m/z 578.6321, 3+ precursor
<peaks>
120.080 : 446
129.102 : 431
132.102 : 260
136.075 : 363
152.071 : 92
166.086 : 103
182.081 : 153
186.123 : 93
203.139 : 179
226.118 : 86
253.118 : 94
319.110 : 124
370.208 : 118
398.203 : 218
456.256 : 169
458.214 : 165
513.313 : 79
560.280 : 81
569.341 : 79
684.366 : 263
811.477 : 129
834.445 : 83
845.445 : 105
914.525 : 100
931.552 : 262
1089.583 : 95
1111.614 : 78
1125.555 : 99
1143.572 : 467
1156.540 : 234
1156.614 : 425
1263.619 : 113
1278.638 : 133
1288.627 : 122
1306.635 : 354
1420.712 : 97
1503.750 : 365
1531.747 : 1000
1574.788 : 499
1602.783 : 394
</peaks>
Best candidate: RAVELDSESRYPQAL
Est. probability: 0.99
Modified residues: none | Molecular formula: C74H120N22O26 | Theoretical neutral mass: 1732.8744 Da | Precursor mass error: +0.0 ppm | Protein: MIT domain-containing protein 1 (MITD1, Q8WV92) | Precursor neutral mass: 1732.874 Da | Stretches of unproven order: R1-E4, S7-E8, S9-R10, P12-Q13
Annotated peaks: 132.102 is y1; 136.075 is imm. Y; 203.139 is y2; 226.118 is internal PQ; 456.256 is b4; 569.341 is b5; 684.366 is b6; 834.445 is y7; 1125.555 is b10-H2O; 1143.572 is b10; 1278.638 is y11; 1288.627 is b11-H2O; 1306.635 is b11; 1503.750 is a13; 1531.747 is b13; 1574.788 is a14; 1602.783 is b14

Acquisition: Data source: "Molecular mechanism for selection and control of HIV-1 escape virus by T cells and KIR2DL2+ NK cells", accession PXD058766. Species listed for the study: Homo sapiens and Human immunodeficiency virus 1. Recorded for this sample: strain: CD4.221-C*12:02; material: B lymphoblastoid cells; treatment: HIV-1 NL4-3 infection; genotype: virus wild type; time: 3 days post infection; extract: HLA class I peptides (W6/32 immunoprecipitation); fraction: odd fraction pool. Protease digestion: not performed. Instrument | Q Exactive HF.